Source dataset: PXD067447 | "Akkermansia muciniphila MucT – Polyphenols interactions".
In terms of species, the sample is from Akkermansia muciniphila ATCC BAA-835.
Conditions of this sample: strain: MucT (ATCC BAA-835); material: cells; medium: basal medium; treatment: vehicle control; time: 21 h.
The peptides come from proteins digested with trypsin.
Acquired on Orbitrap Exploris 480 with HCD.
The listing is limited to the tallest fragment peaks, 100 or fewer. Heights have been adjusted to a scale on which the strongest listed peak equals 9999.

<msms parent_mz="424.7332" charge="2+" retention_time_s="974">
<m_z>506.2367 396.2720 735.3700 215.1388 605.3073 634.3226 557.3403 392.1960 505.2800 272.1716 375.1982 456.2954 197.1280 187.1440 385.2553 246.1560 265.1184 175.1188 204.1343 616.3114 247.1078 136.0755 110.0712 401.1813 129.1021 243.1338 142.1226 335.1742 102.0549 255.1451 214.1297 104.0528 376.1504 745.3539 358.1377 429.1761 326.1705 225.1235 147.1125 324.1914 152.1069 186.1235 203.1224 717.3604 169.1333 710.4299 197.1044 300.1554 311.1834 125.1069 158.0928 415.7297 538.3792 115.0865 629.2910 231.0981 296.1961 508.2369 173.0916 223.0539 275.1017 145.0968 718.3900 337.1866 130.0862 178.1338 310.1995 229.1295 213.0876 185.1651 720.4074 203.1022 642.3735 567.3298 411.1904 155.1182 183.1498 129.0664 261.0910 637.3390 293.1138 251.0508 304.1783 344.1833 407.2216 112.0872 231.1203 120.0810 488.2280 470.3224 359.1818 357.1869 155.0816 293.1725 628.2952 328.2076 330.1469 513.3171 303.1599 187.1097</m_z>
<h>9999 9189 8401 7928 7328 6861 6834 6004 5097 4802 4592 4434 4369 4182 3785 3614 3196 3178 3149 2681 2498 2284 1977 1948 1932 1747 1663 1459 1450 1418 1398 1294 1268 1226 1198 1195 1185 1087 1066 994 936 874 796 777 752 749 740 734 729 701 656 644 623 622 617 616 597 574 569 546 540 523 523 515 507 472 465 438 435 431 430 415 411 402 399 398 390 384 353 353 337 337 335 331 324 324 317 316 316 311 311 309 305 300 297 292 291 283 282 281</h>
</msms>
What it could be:
1) LTEIGMGK (confidence 99%)
Formula: C36H65N9O12S; Calculated mass: 847.4473 Da; Bond coverage: 7 of 7; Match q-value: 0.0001; Protein: AsmA-like C-terminal domain-containing protein (Amuc_1323, B2UKM4); Species: Akkermansia muciniphila; Measured neutral mass: 847.452 Da
Marked peaks:
735.37	y7
215.14	b2
634.32	y6
392.20	y4
505.28	y5
197.13	b2-H2O
187.14	a2
204.13	y2
616.31	y6-H2O
129.10	y1-H2O
335.17	y3
102.05	E immonium
104.05	M immonium
326.17	b3-H2O
147.11	y1
186.12	y2-H2O
717.36	y7-H2O
300.16	internal EIG
415.73	parent-H2O++
130.09	y1-NH3
344.18	b3
359.18	y7-H2O++
187.11	y2-NH3